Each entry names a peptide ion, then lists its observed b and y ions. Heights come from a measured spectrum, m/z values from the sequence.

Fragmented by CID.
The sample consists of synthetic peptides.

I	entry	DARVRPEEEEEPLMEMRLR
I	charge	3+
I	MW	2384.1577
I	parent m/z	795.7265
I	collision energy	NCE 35
#ProductMz,Abund %,Annotation
288.1759,10.3,y_4++
288.2030,10.3,y_2
299.6746,1.8,b_5++
343.1725,4.5,b_3
348.2010,0.9,b_6++
352.6972,0.7,y_5++
412.7223,10.1,b_7++
418.2175,2.2,y_6++
442.2408,2.6,b_4
444.3041,1.6,y_3
474.7595,3.4,y_7++
477.2436,12.5,b_8++
523.2859,93.9,y_8++
541.7649,11.1,b_9++
575.3446,29.3,y_4
587.8072,63.5,y_9++
598.3420,10.8,b_5
606.2862,34.7,b_10++
652.3285,32.7,y_10++
670.8075,50.0,b_11++
695.3947,4.4,b_6
704.3872,100.0,y_5
716.8498,48.8,y_11++
775.8759,92.6,b_13++
824.4373,11.2,b_7
835.4277,7.5,y_6
841.3961,12.0,b_14++
845.8924,4.0,y_13++
894.4188,51.0,y_14++
905.9174,30.4,b_15++
948.5118,3.5,y_7
953.4799,13.2,b_8
971.4377,7.2,b_16++
972.4693,10.1,y_15++
1022.0035,24.2,y_16++
1045.5646,40.7,y_8
1049.4883,10.0,b_17++
1082.5225,9.6,b_9
1106.0303,25.4,b_18++
1135.5726,1.4,y_18++
1174.6071,8.0,y_9
1211.5651,11.8,b_10
1303.6497,5.7,y_10
1340.6077,8.7,b_11
1432.6923,2.7,y_11
1437.6605,0.1,b_12
1550.7445,0.4,b_13
1561.7349,1.7,y_12
1787.8302,0.2,y_14
1941.8680,0.4,b_16

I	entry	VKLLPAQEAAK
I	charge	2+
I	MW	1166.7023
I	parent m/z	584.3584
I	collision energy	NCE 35
#ProductMz,Abund %,Annotation
218.1499,0.5,y_2
228.1707,12.3,b_2
276.1994,0.5,b_5++
289.1870,1.9,y_3
309.1663,0.2,y_6++
311.7180,0.3,b_6++
341.2547,9.1,b_3
357.6927,0.7,y_7++
414.2347,0.4,y_8++
418.2296,1.6,y_4
440.2686,0.3,b_8++
454.3388,26.0,b_4
470.7767,0.5,y_9++
511.3057,1.3,b_10++
534.8242,14.7,y_10++
546.2882,1.7,y_5
551.3915,3.0,b_5
617.3253,2.0,y_6
622.4286,1.4,b_6
714.3781,100.0,y_7
750.4872,1.2,b_7
827.4622,32.5,y_8
879.5298,3.4,b_8
940.5462,62.0,y_9
950.5670,2.2,b_9
1021.6041,4.4,b_10
1068.6411,0.1,y_10

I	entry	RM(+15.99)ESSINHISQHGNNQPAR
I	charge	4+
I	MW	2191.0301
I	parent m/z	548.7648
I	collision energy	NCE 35
#ProductMz,Abund %,Annotation
172.1080,1.0,y_3++
175.1190,8.2,y_1
217.0968,0.4,b_3++
246.1561,3.5,y_2
293.1588,2.5,y_5++
298.4827,0.9,y_8+++
304.1288,2.3,b_5++
304.1438,2.3,b_2
324.4836,2.9,b_8+++
341.1689,1.2,y_9+++
343.2088,62.7,y_3
360.6709,1.2,b_6++
362.1783,2.8,b_9+++
370.1796,7.2,y_10+++
378.6910,7.9,y_7++
407.8743,1.4,y_11+++
433.1864,8.4,b_3
447.2205,39.3,y_8++
453.5606,48.1,y_12+++
471.2674,24.4,y_4
479.5615,29.9,b_12+++
486.2218,88.3,b_8++
491.5749,23.8,y_13+++
498.5686,33.0,b_13+++
511.2498,15.3,y_9++
520.2184,17.0,b_4
536.5829,52.9,b_14+++
542.7639,25.6,b_9++
554.7657,15.1,y_10++
558.2803,1.1,y_15+++
574.5973,20.8,b_15+++
585.3104,26.3,y_5
586.2798,14.2,b_10++
587.2910,17.5,y_16+++
607.2504,20.4,b_5
611.3078,100.0,y_11++
630.3051,2.5,y_17+++
649.6344,2.2,b_17+++
650.3091,31.7,b_11++
673.3134,17.6,b_18+++
679.3170,4.1,y_18+++
679.8372,48.5,y_12++
699.3533,23.6,y_6
718.8386,29.1,b_12++
720.3345,31.1,b_6
736.8587,30.2,y_13++
747.3493,2.9,b_13++
756.3748,52.5,y_7
793.4008,0.9,y_14++
804.3708,3.2,b_14++
834.3774,30.2,b_7
880.4328,1.6,y_16++
893.4337,8.1,y_8
925.4216,2.4,b_16++
944.9540,0.2,y_17++
971.4363,2.7,b_8
973.9479,0.2,b_17++
1009.4665,0.3,b_18++
1021.4922,1.0,y_9
1084.5204,0.3,b_9
1108.5243,2.5,y_10
1171.5525,0.9,b_10
1299.6110,0.5,b_11

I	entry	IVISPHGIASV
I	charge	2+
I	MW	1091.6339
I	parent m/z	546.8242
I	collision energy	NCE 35
#ProductMz,Abund %,Annotation
205.1183,5.0,y_2
213.1598,39.3,b_2
276.1554,3.5,y_3
324.1974,0.1,b_6++
326.2438,14.1,b_3
340.6899,0.4,y_7++
384.2060,0.5,y_8++
389.2395,0.4,y_4
409.2502,0.4,b_8++
413.2758,8.2,b_4
440.7480,81.7,y_9++
444.7687,2.3,b_9++
446.2609,1.2,y_5
488.2847,19.4,b_10++
490.2822,9.3,y_10++
510.3286,0.7,b_5
583.3198,2.9,y_6
647.3875,1.5,b_6
680.3726,15.3,y_7
704.4090,0.5,b_7
767.4046,49.2,y_8
817.4930,8.2,b_8
880.4887,100.0,y_9
888.5302,11.9,b_9
975.5622,3.8,b_10
979.5571,2.0,y_10

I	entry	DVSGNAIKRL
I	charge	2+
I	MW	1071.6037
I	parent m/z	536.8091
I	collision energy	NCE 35
#ProductMz,Abund %,Annotation
215.1026,9.2,b_2
288.2030,12.5,y_2
300.7132,0.9,y_5++
302.1347,3.2,b_3
357.7347,4.3,y_6++
359.1561,0.9,b_4
386.2454,13.6,y_7++
393.2112,0.2,b_8++
416.2980,18.8,y_3
429.7614,100.0,y_8++
471.2618,14.2,b_9++
473.1991,1.6,b_5
479.2956,57.8,y_9++
529.3820,17.7,y_4
544.2361,3.2,b_6
600.4191,15.9,y_5
657.3203,3.1,b_7
714.4621,9.1,y_6
771.4835,14.8,y_7
785.4152,0.3,b_8
858.5156,38.9,y_8
941.5163,0.3,b_9
957.5840,0.1,y_9

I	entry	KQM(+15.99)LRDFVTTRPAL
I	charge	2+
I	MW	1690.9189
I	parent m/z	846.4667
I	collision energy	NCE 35
#ProductMz,Abund %,Annotation
257.1608,0.5,b_2
300.1918,3.8,y_3
379.2320,0.3,y_7++
404.1962,0.4,b_3
456.2929,5.9,y_4
468.2420,1.5,b_7++
510.2797,1.7,y_9++
517.2803,18.9,b_4
557.3406,2.8,y_5
568.3000,2.2,b_9++
588.3302,3.6,y_10++
658.3882,15.8,y_6
673.3814,7.5,b_5
696.8745,35.2,b_11++
718.3900,6.9,y_12++
745.4008,3.7,b_12++
780.9194,64.8,b_13++
782.4193,100.0,y_13++
788.4083,21.6,b_6
904.5251,36.6,y_8
935.4767,0.8,b_7
1019.5520,8.3,y_9
1034.5452,2.9,b_8
1135.5929,1.0,b_9
1175.6531,0.4,y_10
1236.6405,0.8,b_10
1288.7372,0.6,y_11
1392.7416,0.3,b_11
1435.7726,0.8,y_12
1563.8312,3.8,y_13

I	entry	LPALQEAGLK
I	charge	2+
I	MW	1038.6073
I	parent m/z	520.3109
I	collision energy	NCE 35
#ProductMz,Abund %,Annotation
147.1128,0.1,y_1
211.1441,3.6,b_2
259.1526,0.1,y_5++
260.1969,0.6,y_2
282.1812,5.4,b_3
317.2183,1.6,y_3
323.1819,0.6,y_6++
379.7240,0.4,y_7++
388.2554,4.4,y_4
395.2653,2.4,b_4
415.2425,1.1,y_8++
463.7689,100.0,y_9++
523.3239,0.1,b_5
645.3566,11.7,y_6
652.3665,2.0,b_6
723.4036,0.7,b_7
758.4407,8.9,y_7
780.4250,1.4,b_8
829.4778,20.6,y_8
893.5091,1.8,b_9
926.5306,5.0,y_9

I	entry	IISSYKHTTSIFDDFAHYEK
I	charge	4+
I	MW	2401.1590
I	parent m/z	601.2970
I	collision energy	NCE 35
#ProductMz,Abund %,Annotation
216.4431,0.1,y_5+++
220.1130,0.3,y_3++
227.1754,17.2,b_2
276.1554,2.6,y_2
277.1571,0.8,b_7+++
288.6425,6.6,y_4++
303.8082,0.1,y_7+++
314.2074,2.6,b_3
324.1610,2.8,y_5++
344.5222,0.5,b_9+++
346.7025,0.3,b_6++
373.5329,3.9,b_10+++
397.6952,28.3,y_6++
401.2395,0.7,b_4
411.2276,0.3,b_11+++
415.2320,1.1,b_7++
439.2187,9.9,y_3
455.2087,22.3,y_7++
457.8787,1.4,y_11+++
460.2504,0.5,b_12+++
465.7558,6.9,b_8++
498.5927,2.4,b_13+++
512.7222,2.7,y_8++
516.2797,5.6,b_9++
525.2438,2.8,y_13+++
536.9350,8.3,b_14+++
559.7957,6.1,b_10++
564.3028,2.5,b_5
570.9301,6.7,y_14+++
576.2776,15.3,y_4
586.2563,28.5,y_9++
609.6368,2.1,b_16+++
613.6284,1.9,y_15+++
616.3377,3.7,b_11++
642.7984,6.9,y_10++
647.3148,11.1,y_5
655.3231,6.6,b_17+++
667.9829,6.8,y_16+++
686.3144,15.7,y_11++
689.8719,2.8,b_12++
692.3978,6.6,b_6
696.9936,10.1,y_17+++
709.6776,2.4,b_18+++
726.0043,100.0,y_18+++
736.8383,11.0,y_12++
747.3854,23.8,b_13++
752.6918,12.4,b_19+++
763.6989,42.8,y_19+++
787.3621,14.4,y_13++
794.3832,11.4,y_6
804.8989,33.4,b_14++
829.4567,1.7,b_7
855.8915,12.5,y_14++
878.4330,3.4,b_15++
909.4101,3.2,y_7
930.5043,0.3,b_8
1024.4370,5.5,y_8
1031.5520,0.3,b_9
1044.9867,0.4,y_17++
1088.5027,0.9,y_18++
1171.5055,3.9,y_9
1231.6681,0.5,b_11
1284.5895,0.9,y_10

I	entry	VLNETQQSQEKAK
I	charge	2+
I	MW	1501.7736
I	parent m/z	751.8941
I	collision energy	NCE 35
#ProductMz,Abund %,Annotation
213.1598,0.8,b_2
218.1499,2.8,y_2
327.2027,10.6,b_3
346.2449,10.3,y_3
456.2453,7.6,b_4
475.2875,8.7,y_4
524.2751,12.6,y_9++
557.2930,4.6,b_5
588.7964,9.4,y_10++
603.3461,8.6,y_5
643.3228,0.7,b_11++
645.8179,100.0,y_11++
678.8413,2.1,b_12++
685.3515,7.1,b_6
690.3781,41.7,y_6
702.3599,41.5,y_12++
813.4101,7.6,b_7
818.4366,24.7,y_7
900.4421,2.9,b_8
946.4952,25.8,y_8
1028.5007,3.9,b_9
1047.5430,48.9,y_9
1157.5433,10.0,b_10
1176.5854,13.8,y_10
1285.6383,3.3,b_11
1290.6284,19.1,y_11
1356.6754,10.9,b_12
1403.7125,0.3,y_12

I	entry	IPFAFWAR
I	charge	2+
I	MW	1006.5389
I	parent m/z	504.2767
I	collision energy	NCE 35
#ProductMz,Abund %,Annotation
175.1190,0.6,y_1
211.1441,3.8,b_2
246.1561,1.4,y_2
290.1555,0.7,y_4++
325.6741,0.1,y_5++
358.2125,2.0,b_3
399.2083,4.2,y_6++
429.2496,2.8,b_4
432.2354,5.1,y_3
447.7347,100.0,y_7++
576.3181,1.5,b_5
579.3038,12.2,y_4
650.3409,11.6,y_5
762.3973,0.6,b_6
797.4093,21.0,y_6
833.4344,0.6,b_7
894.4621,7.2,y_7

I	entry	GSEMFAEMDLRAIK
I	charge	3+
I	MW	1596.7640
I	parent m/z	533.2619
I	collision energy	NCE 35
#ProductMz,Abund %,Annotation
166.1206,0.1,y_3++
244.1712,0.5,y_4++
260.1969,0.2,y_2
274.1034,5.4,b_3
300.7132,7.1,y_5++
331.2340,0.8,y_3
358.2267,1.3,y_6++
405.1439,5.0,b_4
423.7469,6.6,y_7++
487.3351,1.7,y_4
488.2682,11.2,y_8++
523.7868,28.6,y_9++
552.2123,3.5,b_5
597.3210,64.9,y_10++
600.4191,1.0,y_5
623.2494,1.1,b_6
634.2759,0.2,b_11++
662.8412,71.4,y_11++
669.7945,1.3,b_12++
715.4461,0.6,y_6
726.3365,1.3,b_13++
727.3625,100.0,y_12++
752.2920,0.6,b_7
770.8785,0.6,y_13++
846.4866,0.5,y_7
883.3325,0.1,b_8
975.5292,0.1,y_8
998.3594,0.2,b_9
1111.4435,0.1,b_10
1338.5817,0.1,b_12

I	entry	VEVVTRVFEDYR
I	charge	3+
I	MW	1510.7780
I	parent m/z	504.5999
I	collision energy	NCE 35
#ProductMz,Abund %,Annotation
175.1190,0.2,y_1
227.1082,0.2,y_3++
229.1183,19.0,b_2
328.1867,4.6,b_3
338.1823,13.1,y_2
342.7056,1.5,b_6++
365.1638,0.8,y_5++
392.2398,1.6,b_7++
414.6980,0.5,y_6++
427.2551,1.3,b_4
453.2092,1.0,y_3
465.7740,1.3,b_8++
492.7485,2.8,y_7++
528.3028,0.2,b_5
530.2953,0.3,b_9++
543.2723,7.6,y_8++
582.2518,2.0,y_4
587.8088,5.8,b_10++
592.8066,23.6,y_9++
642.3408,100.0,y_10++
669.3405,0.2,b_11++
684.4039,1.0,b_6
706.8621,10.8,y_11++
729.3203,2.6,y_5
783.4723,1.5,b_7
828.3887,1.1,y_6
930.5407,0.3,b_8
1059.5834,0.1,b_9